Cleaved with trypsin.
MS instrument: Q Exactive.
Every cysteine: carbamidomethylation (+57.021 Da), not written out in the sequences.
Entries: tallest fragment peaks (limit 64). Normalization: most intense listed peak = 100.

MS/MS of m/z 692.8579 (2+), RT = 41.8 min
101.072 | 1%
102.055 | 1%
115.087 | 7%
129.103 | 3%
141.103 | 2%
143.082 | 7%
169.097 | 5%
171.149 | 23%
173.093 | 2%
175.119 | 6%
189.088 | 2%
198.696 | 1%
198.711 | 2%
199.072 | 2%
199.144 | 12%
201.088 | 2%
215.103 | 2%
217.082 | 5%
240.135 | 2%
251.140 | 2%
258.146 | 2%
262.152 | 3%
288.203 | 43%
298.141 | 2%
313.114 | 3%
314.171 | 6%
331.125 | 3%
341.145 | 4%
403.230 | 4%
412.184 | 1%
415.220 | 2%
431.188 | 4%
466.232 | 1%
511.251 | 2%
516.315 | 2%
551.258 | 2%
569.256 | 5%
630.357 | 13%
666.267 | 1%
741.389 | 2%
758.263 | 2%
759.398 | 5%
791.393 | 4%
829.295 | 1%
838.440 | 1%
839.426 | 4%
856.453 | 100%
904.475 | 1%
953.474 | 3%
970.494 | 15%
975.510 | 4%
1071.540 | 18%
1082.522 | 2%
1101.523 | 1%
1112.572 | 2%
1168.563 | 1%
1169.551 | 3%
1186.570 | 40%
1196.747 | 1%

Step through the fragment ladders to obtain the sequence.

The 2+ precursor ion, m/z 692.8579, has neutral mass 1383.701 Da.

y fragments, read from the C-terminus, starting with one water and one proton (19.018):
y1 175.119: +156.101 = R
y2 288.203: +113.084 = L/I
y3 403.230: +115.027 = D
y4 516.315: +113.085 = L/I
y5 630.357: +114.042 = N
y6 759.398: +129.041 = E
y7 856.453: +97.055 = P
y8 970.494: +114.041 = N
y9 1071.540: +101.046 = T
y10 1186.570: +115.030 = D
From the last y ion to the whole peptide (MH+): 198.14 = a gap consistent with V + V

b series, read from the N-terminus, starting from a proton (1.007):
b2 199.144: +198.137 = a gap consistent with V + V
b3 314.171: +115.027 = D
b4 415.220: +101.049 = T

So far the sequence reads [gap 198.137]DTNPENLDLR, with masses in place of the unread parts. L stands for leucine or isoleucine, which have the same mass.

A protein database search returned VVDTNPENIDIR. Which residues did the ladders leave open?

VV accounts for the 198.137 gap (calc. 198.137).
Calculated mass 1383.699 Da; observed 1383.701 Da.

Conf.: 99%
Ions assigned: 175.119 [y1]; 288.203 [y2]; 403.230 [y3]; 516.315 [y4]; 630.357 [y5]; 759.398 [y6]; 856.453 [y7]; 970.494 [y8]; 1071.540 [y9]; 1186.570 [y10]; 199.144 [b2]; 314.171 [b3]; 415.220 [b4]; 741.389 [y6-H2O]; 838.440 [y7-H2O]; 839.426 [y7-NH3]; 953.474 [y8-NH3]; 1168.563 [y10-H2O]; 1169.551 [y10-NH3]; 511.251 [b5-H2O]; 171.149 [a2]; 189.088 [int DT-CO]; 199.072 [int DT-H2O]; 215.103 [int VD]; 217.082 [int DT]; 313.114 [int DTN-H2O]; 331.125 [int DTN]; 341.145 [int NPE]; 569.256 [int PENID]; 102.055 [E immonium]
Probable co-eluting peptide: AAAEACEMEHAISQETAQK, charge 3, m/z 692.31; its peaks: 143.082 [b2]; 791.393 [y7]; 904.475 [y8]; 975.510 [y9]; 1112.572 [y10]